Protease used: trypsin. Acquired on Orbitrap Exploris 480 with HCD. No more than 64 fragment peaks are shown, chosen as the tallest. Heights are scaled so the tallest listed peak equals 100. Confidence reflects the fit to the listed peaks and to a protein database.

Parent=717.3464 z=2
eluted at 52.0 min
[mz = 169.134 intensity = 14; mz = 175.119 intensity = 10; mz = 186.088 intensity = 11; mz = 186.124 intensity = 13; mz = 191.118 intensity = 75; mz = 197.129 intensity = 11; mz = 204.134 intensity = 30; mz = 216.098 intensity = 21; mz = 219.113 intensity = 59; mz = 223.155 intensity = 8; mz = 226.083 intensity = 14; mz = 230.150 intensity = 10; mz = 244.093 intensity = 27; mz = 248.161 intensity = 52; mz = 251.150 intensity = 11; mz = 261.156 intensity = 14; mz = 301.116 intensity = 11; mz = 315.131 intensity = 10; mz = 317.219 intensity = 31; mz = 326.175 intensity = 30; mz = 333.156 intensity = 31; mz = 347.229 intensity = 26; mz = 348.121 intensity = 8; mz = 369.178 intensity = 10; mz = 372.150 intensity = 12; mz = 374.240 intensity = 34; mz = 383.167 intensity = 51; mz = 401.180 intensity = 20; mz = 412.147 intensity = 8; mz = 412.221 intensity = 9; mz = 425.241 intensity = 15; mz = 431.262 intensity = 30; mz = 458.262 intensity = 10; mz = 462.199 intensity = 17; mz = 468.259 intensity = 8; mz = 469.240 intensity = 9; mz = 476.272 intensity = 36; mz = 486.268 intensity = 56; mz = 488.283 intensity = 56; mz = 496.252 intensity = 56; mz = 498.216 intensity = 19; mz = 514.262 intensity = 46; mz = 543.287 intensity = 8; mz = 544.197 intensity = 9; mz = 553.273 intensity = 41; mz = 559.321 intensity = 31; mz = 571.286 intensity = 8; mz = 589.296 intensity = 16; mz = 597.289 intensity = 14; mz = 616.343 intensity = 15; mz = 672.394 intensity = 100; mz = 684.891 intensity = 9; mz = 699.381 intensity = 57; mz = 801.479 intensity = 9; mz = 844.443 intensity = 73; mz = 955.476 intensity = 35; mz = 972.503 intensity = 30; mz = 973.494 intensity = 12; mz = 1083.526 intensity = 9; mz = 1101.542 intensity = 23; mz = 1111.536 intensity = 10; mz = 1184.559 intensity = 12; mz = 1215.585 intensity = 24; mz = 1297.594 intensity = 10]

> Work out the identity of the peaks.
248.16 is y2 +TK, 347.23 is y3 +V, 476.27 is y4 +E, 672.39 is y6 +PV, 844.44 is y7 +D[+57.0215], 972.50 is y8 +Q, 1101.54 is y9 +E, 1215.59 is y10 +N, 219.11 is b2 +FA, 333.16 is b3 +N, 462.20 is b4 +E, 230.15 is y2-H2O, 458.26 is y4-H2O, 955.48 is y8-NH3, 1083.53 is y9-H2O, 191.12 is a2, 315.13 is internal ANE, 369.18 is internal D[+57.0215]PV, 372.15 is internal NEQ, 425.24 is internal PVEV, 498.22 is internal D[+57.0215]PVE, 544.20 is internal NEQD[+57.0215]

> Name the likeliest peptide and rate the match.
FANEQD[+57.0215]PVEVTK
P(correct): 90%